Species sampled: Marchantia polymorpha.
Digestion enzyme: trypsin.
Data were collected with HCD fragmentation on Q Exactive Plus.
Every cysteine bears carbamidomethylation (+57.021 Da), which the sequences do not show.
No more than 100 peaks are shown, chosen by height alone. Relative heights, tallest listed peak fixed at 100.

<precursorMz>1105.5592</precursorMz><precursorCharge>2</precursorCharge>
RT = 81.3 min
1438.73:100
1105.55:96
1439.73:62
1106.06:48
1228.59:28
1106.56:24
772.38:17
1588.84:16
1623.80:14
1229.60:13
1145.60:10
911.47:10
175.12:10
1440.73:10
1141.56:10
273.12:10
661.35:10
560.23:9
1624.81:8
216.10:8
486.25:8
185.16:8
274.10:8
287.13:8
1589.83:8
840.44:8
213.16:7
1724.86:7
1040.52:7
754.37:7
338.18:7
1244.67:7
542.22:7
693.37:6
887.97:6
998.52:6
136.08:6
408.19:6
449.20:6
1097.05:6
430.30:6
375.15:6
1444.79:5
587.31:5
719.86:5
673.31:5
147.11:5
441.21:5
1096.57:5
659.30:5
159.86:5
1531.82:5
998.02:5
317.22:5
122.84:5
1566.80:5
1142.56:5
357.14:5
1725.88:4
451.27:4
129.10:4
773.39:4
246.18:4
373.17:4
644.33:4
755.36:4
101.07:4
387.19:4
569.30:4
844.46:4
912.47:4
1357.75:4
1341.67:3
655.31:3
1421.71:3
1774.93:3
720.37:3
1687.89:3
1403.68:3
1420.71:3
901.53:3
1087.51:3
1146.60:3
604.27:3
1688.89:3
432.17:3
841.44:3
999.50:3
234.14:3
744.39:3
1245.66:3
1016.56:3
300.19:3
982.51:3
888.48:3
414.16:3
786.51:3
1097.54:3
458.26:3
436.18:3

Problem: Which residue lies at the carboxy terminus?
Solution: R (arginine).

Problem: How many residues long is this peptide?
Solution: Residues: 20.

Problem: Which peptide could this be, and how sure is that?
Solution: IVSGETGQPISTEAFNQLYR
Est. probability: 99%

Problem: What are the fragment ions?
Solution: 101.07 is imm. Q | 136.08 is imm. Y | 175.12 is y1 | 185.16 is a2 | 213.16 is b2 | 274.10 is int SGE | 287.13 is int TGQ | 300.19 is b3 | 338.18 is y2 | 373.17 is int VSGE | 375.15 is int SGET | 451.27 is y3 | 458.26 is a5 | 486.25 is b5 | 569.30 is b6-H2O | 587.31 is b6 | 644.33 is b7 | 693.37 is y5 | 719.86 is y12^2 | 720.37 is y12^2 M+1 | 744.39 is a8 | 754.37 is b8-H2O | 755.36 is b8-NH3 | 772.38 is b8 | 773.39 is b8 M+1 | 840.44 is y6 | 841.44 is y6 M+1 | 911.47 is y7 | 912.47 is y7 M+1 | 982.51 is b10 | 1040.52 is y8 | 1097.05 is precursor-NH3^2 | 1105.55 is precursor^2 | 1106.06 is precursor^2 M+1 | 1106.56 is precursor^2 M+2 | 1141.56 is y9 | 1142.56 is y9 M+1 | 1228.59 is y10 | 1229.60 is y10 M+1 | 1341.67 is y11 | 1420.71 is y12-H2O | 1421.71 is y12-NH3 | 1438.73 is y12 | 1439.73 is y12 M+1 | 1440.73 is y12 M+2 | 1566.80 is y13 | 1623.80 is y14 | 1624.81 is y14 M+1 | 1724.86 is y15

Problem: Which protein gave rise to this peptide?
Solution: Mur ligase central domain-containing protein (Mp_5g17540, A0AAF6BJD8), residues 152 to 171 (other genes whose proteins hold it: 1).

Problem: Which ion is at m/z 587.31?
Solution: The signal at m/z 587.31 is annotated b6: the first 6 residues (IVSGET), charge 1+.